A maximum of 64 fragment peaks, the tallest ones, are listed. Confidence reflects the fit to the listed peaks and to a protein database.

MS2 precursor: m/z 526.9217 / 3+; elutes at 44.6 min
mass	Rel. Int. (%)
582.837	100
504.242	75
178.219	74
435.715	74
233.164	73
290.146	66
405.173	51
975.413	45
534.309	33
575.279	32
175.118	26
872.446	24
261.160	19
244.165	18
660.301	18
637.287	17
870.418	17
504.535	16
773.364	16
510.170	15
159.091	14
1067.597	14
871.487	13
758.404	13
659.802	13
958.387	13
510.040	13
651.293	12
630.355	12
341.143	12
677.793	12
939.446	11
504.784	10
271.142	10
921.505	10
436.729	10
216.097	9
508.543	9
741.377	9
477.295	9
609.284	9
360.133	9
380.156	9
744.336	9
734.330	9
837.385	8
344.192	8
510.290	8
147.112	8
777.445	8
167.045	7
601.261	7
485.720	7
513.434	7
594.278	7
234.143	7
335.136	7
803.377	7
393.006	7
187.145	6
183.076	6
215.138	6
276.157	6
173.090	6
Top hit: FLTK[GG]GDNNAVDDR
Reliability: confident
PTMs: a diglycine remnant of ubiquitin on K4; Calculated monoisotopic mass: 1577.7434 Da; Bonds covered: 8 of 12; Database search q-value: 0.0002; Residues the ladder does not order: F1-L2, G5-N8
Fragment ions:
175.12  y1
290.15  y2
405.17  y3
504.24  y4
575.28  y5
975.41  y9
609.28  y10^2
659.80  y11^2
261.16  b2
958.39  y9-NH3
651.29  y11-NH3^2
233.16  a2
660.30  y11^2 isotope

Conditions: Organism(s): Homo sapiens. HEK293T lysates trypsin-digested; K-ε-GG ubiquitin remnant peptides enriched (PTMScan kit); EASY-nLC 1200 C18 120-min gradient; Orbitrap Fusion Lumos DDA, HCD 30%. Cleavage enzyme: trypsin. Mass spectrometer Orbitrap Fusion Lumos, fragmentation HCD.